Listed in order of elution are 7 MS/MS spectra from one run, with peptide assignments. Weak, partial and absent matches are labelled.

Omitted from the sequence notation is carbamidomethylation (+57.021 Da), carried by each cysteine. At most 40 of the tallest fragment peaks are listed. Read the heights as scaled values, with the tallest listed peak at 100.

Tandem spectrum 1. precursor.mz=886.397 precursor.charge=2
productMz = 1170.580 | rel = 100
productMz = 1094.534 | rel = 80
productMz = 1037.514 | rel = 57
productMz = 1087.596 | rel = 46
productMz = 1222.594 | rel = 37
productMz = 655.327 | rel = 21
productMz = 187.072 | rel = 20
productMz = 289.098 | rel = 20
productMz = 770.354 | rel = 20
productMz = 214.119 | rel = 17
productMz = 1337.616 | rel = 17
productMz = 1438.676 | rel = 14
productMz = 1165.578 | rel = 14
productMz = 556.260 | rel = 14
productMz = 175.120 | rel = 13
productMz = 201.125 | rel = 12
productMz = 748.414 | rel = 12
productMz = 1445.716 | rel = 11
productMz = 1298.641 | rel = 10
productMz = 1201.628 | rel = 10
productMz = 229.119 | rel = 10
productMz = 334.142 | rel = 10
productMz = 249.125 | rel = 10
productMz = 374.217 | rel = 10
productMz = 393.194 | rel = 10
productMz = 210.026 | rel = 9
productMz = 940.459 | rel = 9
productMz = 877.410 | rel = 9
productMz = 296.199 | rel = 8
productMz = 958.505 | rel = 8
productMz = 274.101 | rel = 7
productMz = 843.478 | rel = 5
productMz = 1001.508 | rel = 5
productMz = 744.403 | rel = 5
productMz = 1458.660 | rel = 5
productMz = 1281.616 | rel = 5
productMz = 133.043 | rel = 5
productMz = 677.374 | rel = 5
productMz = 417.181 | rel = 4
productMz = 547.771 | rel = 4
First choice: GEFTDGAGPGIDVYSMR [very likely, 90%]
Labelled peaks:
productMz = 1170.580 | rel = 100 | ion = none
productMz = 1094.534 | rel = 80 | ion = y10
productMz = 1037.514 | rel = 57 | ion = y9
productMz = 1087.596 | rel = 46 | ion = none
productMz = 1222.594 | rel = 37 | ion = y12
productMz = 655.327 | rel = 21 | ion = y5
productMz = 187.072 | rel = 20 | ion = b2
productMz = 289.098 | rel = 20 | ion = none
productMz = 770.354 | rel = 20 | ion = y6
productMz = 214.119 | rel = 17 | ion = none
productMz = 1337.616 | rel = 17 | ion = y13
productMz = 1438.676 | rel = 14 | ion = y14
productMz = 1165.578 | rel = 14 | ion = y11
productMz = 556.260 | rel = 14 | ion = y4
productMz = 175.120 | rel = 13 | ion = y1
productMz = 201.125 | rel = 12 | ion = none
productMz = 748.414 | rel = 12 | ion = none
productMz = 1445.716 | rel = 11 | ion = none
productMz = 1298.641 | rel = 10 | ion = none
productMz = 1201.628 | rel = 10 | ion = none
productMz = 229.119 | rel = 10 | ion = internal-ID
productMz = 334.142 | rel = 10 | ion = b3
productMz = 249.125 | rel = 10 | ion = internal-FT
productMz = 374.217 | rel = 10 | ion = none
productMz = 393.194 | rel = 10 | ion = y3
productMz = 210.026 | rel = 9 | ion = none
productMz = 940.459 | rel = 9 | ion = y8
productMz = 877.410 | rel = 9 | ion = none
productMz = 296.199 | rel = 8 | ion = none
productMz = 958.505 | rel = 8 | ion = none
productMz = 274.101 | rel = 7 | ion = none
productMz = 843.478 | rel = 5 | ion = none
productMz = 1001.508 | rel = 5 | ion = none
productMz = 744.403 | rel = 5 | ion = none
productMz = 1458.660 | rel = 5 | ion = none
productMz = 1281.616 | rel = 5 | ion = none
productMz = 133.043 | rel = 5 | ion = none
productMz = 677.374 | rel = 5 | ion = none
productMz = 417.181 | rel = 4 | ion = b4-H2O
productMz = 547.771 | rel = 4 | ion = y10++
Another precursor seems to contribute: ISLCQPDDVLQEAAGR (2+, m/z 886.44): 201.125 [b2], 374.217 [y4], 744.403 [y7], 843.478 [y8], 958.505 [y9], 1170.580 [y11], 1298.641 [y12]

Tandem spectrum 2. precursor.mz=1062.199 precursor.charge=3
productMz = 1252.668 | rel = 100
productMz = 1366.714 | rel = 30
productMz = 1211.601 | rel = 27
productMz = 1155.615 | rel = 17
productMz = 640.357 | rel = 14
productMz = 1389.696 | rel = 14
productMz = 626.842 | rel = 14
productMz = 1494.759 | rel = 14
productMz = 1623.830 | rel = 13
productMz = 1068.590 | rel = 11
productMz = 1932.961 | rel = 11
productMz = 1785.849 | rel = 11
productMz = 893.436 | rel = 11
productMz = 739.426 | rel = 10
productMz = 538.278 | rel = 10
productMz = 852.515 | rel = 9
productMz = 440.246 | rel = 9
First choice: LTDDQGKQYNLLTAEGANPSTDIVTVAGHR [very likely, 90%]
Labelled peaks:
productMz = 1252.668 | rel = 100 | ion = y12
productMz = 1366.714 | rel = 30 | ion = y13
productMz = 1211.601 | rel = 27 | ion = none
productMz = 1155.615 | rel = 17 | ion = y11
productMz = 640.357 | rel = 14 | ion = y6
productMz = 1389.696 | rel = 14 | ion = b12
productMz = 626.842 | rel = 14 | ion = y12++
productMz = 1494.759 | rel = 14 | ion = y15
productMz = 1623.830 | rel = 13 | ion = y16
productMz = 1068.590 | rel = 11 | ion = y10
productMz = 1932.961 | rel = 11 | ion = b18
productMz = 1785.849 | rel = 11 | ion = none
productMz = 893.436 | rel = 11 | ion = none
productMz = 739.426 | rel = 10 | ion = y7
productMz = 538.278 | rel = 10 | ion = none
productMz = 852.515 | rel = 9 | ion = y8
productMz = 440.246 | rel = 9 | ion = y4

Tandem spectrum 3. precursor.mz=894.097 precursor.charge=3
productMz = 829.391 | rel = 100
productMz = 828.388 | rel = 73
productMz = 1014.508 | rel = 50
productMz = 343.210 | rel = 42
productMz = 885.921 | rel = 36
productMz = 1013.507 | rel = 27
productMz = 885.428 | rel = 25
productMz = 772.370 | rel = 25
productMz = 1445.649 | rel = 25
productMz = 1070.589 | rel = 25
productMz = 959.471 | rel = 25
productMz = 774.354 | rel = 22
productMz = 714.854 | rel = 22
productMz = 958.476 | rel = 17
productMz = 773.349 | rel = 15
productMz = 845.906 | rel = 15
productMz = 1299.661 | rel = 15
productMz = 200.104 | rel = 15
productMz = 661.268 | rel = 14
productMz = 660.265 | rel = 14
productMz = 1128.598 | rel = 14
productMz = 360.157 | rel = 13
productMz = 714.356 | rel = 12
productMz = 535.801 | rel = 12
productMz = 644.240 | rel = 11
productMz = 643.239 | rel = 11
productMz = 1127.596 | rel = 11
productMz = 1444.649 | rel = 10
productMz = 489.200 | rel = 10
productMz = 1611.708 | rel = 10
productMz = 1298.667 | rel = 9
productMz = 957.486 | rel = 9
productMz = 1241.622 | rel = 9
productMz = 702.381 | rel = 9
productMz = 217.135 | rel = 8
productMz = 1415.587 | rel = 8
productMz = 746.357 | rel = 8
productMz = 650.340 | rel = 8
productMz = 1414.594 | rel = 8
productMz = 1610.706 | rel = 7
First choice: AQYTMQFDHYEPVPTAVAQEVQK [toss-up, 60%]
Labelled peaks:
productMz = 829.391 | rel = 100 | ion = none
productMz = 828.388 | rel = 73 | ion = none
productMz = 1014.508 | rel = 50 | ion = none
productMz = 343.210 | rel = 42 | ion = none
productMz = 885.921 | rel = 36 | ion = none
productMz = 1013.507 | rel = 27 | ion = none
productMz = 885.428 | rel = 25 | ion = none
productMz = 772.370 | rel = 25 | ion = none
productMz = 1445.649 | rel = 25 | ion = none
productMz = 1070.589 | rel = 25 | ion = y10
productMz = 959.471 | rel = 25 | ion = none
productMz = 774.354 | rel = 22 | ion = none
productMz = 714.854 | rel = 22 | ion = none
productMz = 958.476 | rel = 17 | ion = none
productMz = 773.349 | rel = 15 | ion = none
productMz = 845.906 | rel = 15 | ion = none
productMz = 1299.661 | rel = 15 | ion = none
productMz = 200.104 | rel = 15 | ion = b2
productMz = 661.268 | rel = 14 | ion = none
productMz = 660.265 | rel = 14 | ion = none
productMz = 1128.598 | rel = 14 | ion = none
productMz = 360.157 | rel = 13 | ion = none
productMz = 714.356 | rel = 12 | ion = none
productMz = 535.801 | rel = 12 | ion = y10++
productMz = 644.240 | rel = 11 | ion = none
productMz = 643.239 | rel = 11 | ion = none
productMz = 1127.596 | rel = 11 | ion = none
productMz = 1444.649 | rel = 10 | ion = none
productMz = 489.200 | rel = 10 | ion = none
productMz = 1611.708 | rel = 10 | ion = b13 isotope
productMz = 1298.667 | rel = 9 | ion = none
productMz = 957.486 | rel = 9 | ion = none
productMz = 1241.622 | rel = 9 | ion = none
productMz = 702.381 | rel = 9 | ion = y6
productMz = 217.135 | rel = 8 | ion = none
productMz = 1415.587 | rel = 8 | ion = b11 isotope
productMz = 746.357 | rel = 8 | ion = none
productMz = 650.340 | rel = 8 | ion = none
productMz = 1414.594 | rel = 8 | ion = b11
productMz = 1610.706 | rel = 7 | ion = b13

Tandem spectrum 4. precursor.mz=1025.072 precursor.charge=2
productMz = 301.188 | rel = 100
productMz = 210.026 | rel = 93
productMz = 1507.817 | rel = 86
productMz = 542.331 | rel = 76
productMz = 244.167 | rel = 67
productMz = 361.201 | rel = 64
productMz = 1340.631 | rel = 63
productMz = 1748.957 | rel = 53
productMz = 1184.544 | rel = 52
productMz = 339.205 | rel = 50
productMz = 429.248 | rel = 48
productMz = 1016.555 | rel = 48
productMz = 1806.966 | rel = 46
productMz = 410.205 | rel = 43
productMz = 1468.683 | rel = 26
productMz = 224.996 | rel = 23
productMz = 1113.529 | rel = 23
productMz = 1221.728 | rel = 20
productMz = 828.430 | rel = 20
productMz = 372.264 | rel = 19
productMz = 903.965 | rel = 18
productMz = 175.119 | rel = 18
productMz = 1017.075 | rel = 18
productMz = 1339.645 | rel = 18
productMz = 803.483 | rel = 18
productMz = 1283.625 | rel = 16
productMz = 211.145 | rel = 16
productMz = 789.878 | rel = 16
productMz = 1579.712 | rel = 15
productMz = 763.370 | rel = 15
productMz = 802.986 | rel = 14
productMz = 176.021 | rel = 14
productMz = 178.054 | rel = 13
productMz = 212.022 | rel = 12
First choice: SVEEAVGRPIGILADLQGPK [very likely, 90%]
Labelled peaks:
productMz = 301.188 | rel = 100 | ion = y3
productMz = 210.026 | rel = 93 | ion = none
productMz = 1507.817 | rel = 86 | ion = b15
productMz = 542.331 | rel = 76 | ion = y5
productMz = 244.167 | rel = 67 | ion = y2
productMz = 361.201 | rel = 64 | ion = none
productMz = 1340.631 | rel = 63 | ion = none
productMz = 1748.957 | rel = 53 | ion = b17
productMz = 1184.544 | rel = 52 | ion = none
productMz = 339.205 | rel = 50 | ion = none
productMz = 429.248 | rel = 48 | ion = y4
productMz = 1016.555 | rel = 48 | ion = prec-NH3++
productMz = 1806.966 | rel = 46 | ion = none
productMz = 410.205 | rel = 43 | ion = none
productMz = 1468.683 | rel = 26 | ion = none
productMz = 224.996 | rel = 23 | ion = none
productMz = 1113.529 | rel = 23 | ion = none
productMz = 1221.728 | rel = 20 | ion = y12
productMz = 828.430 | rel = 20 | ion = b8
productMz = 372.264 | rel = 19 | ion = none
productMz = 903.965 | rel = 18 | ion = none
productMz = 175.119 | rel = 18 | ion = none
productMz = 1017.075 | rel = 18 | ion = none
productMz = 1339.645 | rel = 18 | ion = none
productMz = 803.483 | rel = 18 | ion = y16++ isotope
productMz = 1283.625 | rel = 16 | ion = none
productMz = 211.145 | rel = 16 | ion = internal-PI
productMz = 789.878 | rel = 16 | ion = none
productMz = 1579.712 | rel = 15 | ion = none
productMz = 763.370 | rel = 15 | ion = none
productMz = 802.986 | rel = 14 | ion = y16++
productMz = 176.021 | rel = 14 | ion = none
productMz = 178.054 | rel = 13 | ion = none
productMz = 212.022 | rel = 12 | ion = none

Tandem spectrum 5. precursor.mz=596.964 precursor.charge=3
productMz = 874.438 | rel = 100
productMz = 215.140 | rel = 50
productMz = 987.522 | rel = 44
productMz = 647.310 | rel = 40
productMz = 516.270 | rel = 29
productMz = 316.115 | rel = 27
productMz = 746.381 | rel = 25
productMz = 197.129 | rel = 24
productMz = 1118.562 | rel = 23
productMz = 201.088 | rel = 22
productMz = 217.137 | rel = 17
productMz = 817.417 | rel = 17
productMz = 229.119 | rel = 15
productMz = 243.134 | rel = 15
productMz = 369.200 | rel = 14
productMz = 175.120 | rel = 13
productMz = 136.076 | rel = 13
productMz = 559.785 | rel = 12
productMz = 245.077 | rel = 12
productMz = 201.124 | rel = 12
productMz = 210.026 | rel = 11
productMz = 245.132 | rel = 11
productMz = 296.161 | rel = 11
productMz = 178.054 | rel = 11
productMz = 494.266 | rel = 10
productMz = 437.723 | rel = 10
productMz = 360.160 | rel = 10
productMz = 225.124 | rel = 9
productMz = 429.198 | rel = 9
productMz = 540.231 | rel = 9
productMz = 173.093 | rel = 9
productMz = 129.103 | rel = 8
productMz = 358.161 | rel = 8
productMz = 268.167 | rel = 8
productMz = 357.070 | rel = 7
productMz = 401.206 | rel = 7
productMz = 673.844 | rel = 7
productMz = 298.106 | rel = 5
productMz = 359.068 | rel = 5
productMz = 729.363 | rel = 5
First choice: ELAEDIMLGAVMFGHR [near certain, 99%]
Labelled peaks:
productMz = 874.438 | rel = 100 | ion = y8
productMz = 215.140 | rel = 50 | ion = a2
productMz = 987.522 | rel = 44 | ion = y9
productMz = 647.310 | rel = 40 | ion = y5
productMz = 516.270 | rel = 29 | ion = y4
productMz = 316.115 | rel = 27 | ion = internal-AED
productMz = 746.381 | rel = 25 | ion = y6
productMz = 197.129 | rel = 24 | ion = none
productMz = 1118.562 | rel = 23 | ion = y10
productMz = 201.088 | rel = 22 | ion = internal-AE
productMz = 217.137 | rel = 17 | ion = internal-IM-CO
productMz = 817.417 | rel = 17 | ion = y7
productMz = 229.119 | rel = 15 | ion = internal-DI
productMz = 243.134 | rel = 15 | ion = b2
productMz = 369.200 | rel = 14 | ion = y3
productMz = 175.120 | rel = 13 | ion = y1
productMz = 136.076 | rel = 13 | ion = none
productMz = 559.785 | rel = 12 | ion = y10++
productMz = 245.077 | rel = 12 | ion = internal-ED
productMz = 201.124 | rel = 12 | ion = internal-DI-CO
productMz = 210.026 | rel = 11 | ion = none
productMz = 245.132 | rel = 11 | ion = internal-IM
productMz = 296.161 | rel = 11 | ion = b3-H2O
productMz = 178.054 | rel = 11 | ion = none
productMz = 494.266 | rel = 10 | ion = y9++
productMz = 437.723 | rel = 10 | ion = y8++
productMz = 360.160 | rel = 10 | ion = internal-DIM
productMz = 225.124 | rel = 9 | ion = b2-H2O
productMz = 429.198 | rel = 9 | ion = internal-LAED
productMz = 540.231 | rel = 9 | ion = b5-H2O
productMz = 173.093 | rel = 9 | ion = internal-AE-CO
productMz = 129.103 | rel = 8 | ion = none
productMz = 358.161 | rel = 8 | ion = internal-EDI
productMz = 268.167 | rel = 8 | ion = none
productMz = 357.070 | rel = 7 | ion = none
productMz = 401.206 | rel = 7 | ion = none
productMz = 673.844 | rel = 7 | ion = y12++
productMz = 298.106 | rel = 5 | ion = internal-AED-H2O
productMz = 359.068 | rel = 5 | ion = none
productMz = 729.363 | rel = 5 | ion = none

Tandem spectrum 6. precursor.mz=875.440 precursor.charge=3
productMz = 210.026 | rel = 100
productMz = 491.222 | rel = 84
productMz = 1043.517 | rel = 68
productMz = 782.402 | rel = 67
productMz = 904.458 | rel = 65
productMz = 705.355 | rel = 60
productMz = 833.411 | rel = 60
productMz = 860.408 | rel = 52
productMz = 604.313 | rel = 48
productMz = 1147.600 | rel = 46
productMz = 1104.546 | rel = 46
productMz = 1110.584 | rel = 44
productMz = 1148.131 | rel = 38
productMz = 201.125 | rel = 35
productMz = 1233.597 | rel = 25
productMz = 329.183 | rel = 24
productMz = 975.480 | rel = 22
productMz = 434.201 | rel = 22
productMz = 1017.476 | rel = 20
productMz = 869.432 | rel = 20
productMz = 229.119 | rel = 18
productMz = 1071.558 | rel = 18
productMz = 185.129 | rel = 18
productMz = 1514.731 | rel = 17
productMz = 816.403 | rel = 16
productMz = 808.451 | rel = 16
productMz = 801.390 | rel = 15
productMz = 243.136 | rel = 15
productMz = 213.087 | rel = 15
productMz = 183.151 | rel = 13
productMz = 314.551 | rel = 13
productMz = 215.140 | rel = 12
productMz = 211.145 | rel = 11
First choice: TVQPVLEDLDPALEEAAQTLGGSDR [very likely, 90%]
Labelled peaks:
productMz = 210.026 | rel = 100 | ion = none
productMz = 491.222 | rel = 84 | ion = y5
productMz = 1043.517 | rel = 68 | ion = none
productMz = 782.402 | rel = 67 | ion = none
productMz = 904.458 | rel = 65 | ion = y9
productMz = 705.355 | rel = 60 | ion = y7
productMz = 833.411 | rel = 60 | ion = y8
productMz = 860.408 | rel = 52 | ion = none
productMz = 604.313 | rel = 48 | ion = y6
productMz = 1147.600 | rel = 46 | ion = none
productMz = 1104.546 | rel = 46 | ion = y11
productMz = 1110.584 | rel = 44 | ion = b10
productMz = 1148.131 | rel = 38 | ion = none
productMz = 201.125 | rel = 35 | ion = b2
productMz = 1233.597 | rel = 25 | ion = none
productMz = 329.183 | rel = 24 | ion = b3
productMz = 975.480 | rel = 22 | ion = y10
productMz = 434.201 | rel = 22 | ion = y4
productMz = 1017.476 | rel = 20 | ion = none
productMz = 869.432 | rel = 20 | ion = prec-H2O+++
productMz = 229.119 | rel = 18 | ion = internal-DL
productMz = 1071.558 | rel = 18 | ion = none
productMz = 185.129 | rel = 18 | ion = internal-AL
productMz = 1514.731 | rel = 17 | ion = y15
productMz = 816.403 | rel = 16 | ion = none
productMz = 808.451 | rel = 16 | ion = none
productMz = 801.390 | rel = 15 | ion = none
productMz = 243.136 | rel = 15 | ion = internal-LE
productMz = 213.087 | rel = 15 | ion = internal-DP
productMz = 183.151 | rel = 13 | ion = none
productMz = 314.551 | rel = 13 | ion = none
productMz = 215.140 | rel = 12 | ion = internal-TL
productMz = 211.145 | rel = 11 | ion = none

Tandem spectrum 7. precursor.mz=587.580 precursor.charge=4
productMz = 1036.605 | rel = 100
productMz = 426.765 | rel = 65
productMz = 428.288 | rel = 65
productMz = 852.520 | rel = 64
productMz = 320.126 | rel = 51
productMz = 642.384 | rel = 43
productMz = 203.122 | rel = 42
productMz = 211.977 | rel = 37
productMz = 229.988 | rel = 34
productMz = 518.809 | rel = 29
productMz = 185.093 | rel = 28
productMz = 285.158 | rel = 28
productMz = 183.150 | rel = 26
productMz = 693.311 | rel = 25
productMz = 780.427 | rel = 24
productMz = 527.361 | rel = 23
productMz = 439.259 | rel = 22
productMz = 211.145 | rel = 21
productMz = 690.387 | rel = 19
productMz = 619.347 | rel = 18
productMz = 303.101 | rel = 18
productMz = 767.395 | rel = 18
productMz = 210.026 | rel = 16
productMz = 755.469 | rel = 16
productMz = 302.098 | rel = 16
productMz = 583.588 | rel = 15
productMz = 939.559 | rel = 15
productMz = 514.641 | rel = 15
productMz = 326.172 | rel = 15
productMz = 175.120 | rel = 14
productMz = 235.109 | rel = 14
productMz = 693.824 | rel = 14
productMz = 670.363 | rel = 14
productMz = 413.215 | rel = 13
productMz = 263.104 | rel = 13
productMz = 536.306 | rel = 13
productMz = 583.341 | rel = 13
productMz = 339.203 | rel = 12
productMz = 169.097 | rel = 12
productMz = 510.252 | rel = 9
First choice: GVQPLLDGVGDFLPSPLDVPAIK [very likely, 90%]
Labelled peaks:
productMz = 1036.605 | rel = 100 | ion = y10
productMz = 426.765 | rel = 65 | ion = y8++
productMz = 428.288 | rel = 65 | ion = y4
productMz = 852.520 | rel = 64 | ion = y8
productMz = 320.126 | rel = 51 | ion = internal-GDF
productMz = 642.384 | rel = 43 | ion = y6
productMz = 203.122 | rel = 42 | ion = none
productMz = 211.977 | rel = 37 | ion = none
productMz = 229.988 | rel = 34 | ion = none
productMz = 518.809 | rel = 29 | ion = y10++
productMz = 185.093 | rel = 28 | ion = internal-PS
productMz = 285.158 | rel = 28 | ion = b3
productMz = 183.150 | rel = 26 | ion = internal-PL-CO
productMz = 693.311 | rel = 25 | ion = none
productMz = 780.427 | rel = 24 | ion = b8
productMz = 527.361 | rel = 23 | ion = y5
productMz = 439.259 | rel = 22 | ion = internal-PLLD
productMz = 211.145 | rel = 21 | ion = internal-PL
productMz = 690.387 | rel = 19 | ion = none
productMz = 619.347 | rel = 18 | ion = none
productMz = 303.101 | rel = 18 | ion = none
productMz = 767.395 | rel = 18 | ion = none
productMz = 210.026 | rel = 16 | ion = none
productMz = 755.469 | rel = 16 | ion = y7
productMz = 302.098 | rel = 16 | ion = none
productMz = 583.588 | rel = 15 | ion = none
productMz = 939.559 | rel = 15 | ion = y9
productMz = 514.641 | rel = 15 | ion = none
productMz = 326.172 | rel = 15 | ion = internal-PLD
productMz = 175.120 | rel = 14 | ion = none
productMz = 235.109 | rel = 14 | ion = internal-DF-CO
productMz = 693.824 | rel = 14 | ion = none
productMz = 670.363 | rel = 14 | ion = none
productMz = 413.215 | rel = 13 | ion = none
productMz = 263.104 | rel = 13 | ion = internal-DF
productMz = 536.306 | rel = 13 | ion = none
productMz = 583.341 | rel = 13 | ion = none
productMz = 339.203 | rel = 12 | ion = internal-QPL
productMz = 169.097 | rel = 12 | ion = internal-PA
productMz = 510.252 | rel = 9 | ion = none

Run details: Proteins were digested with trypsin. What were the spectra measured on? Q Exactive.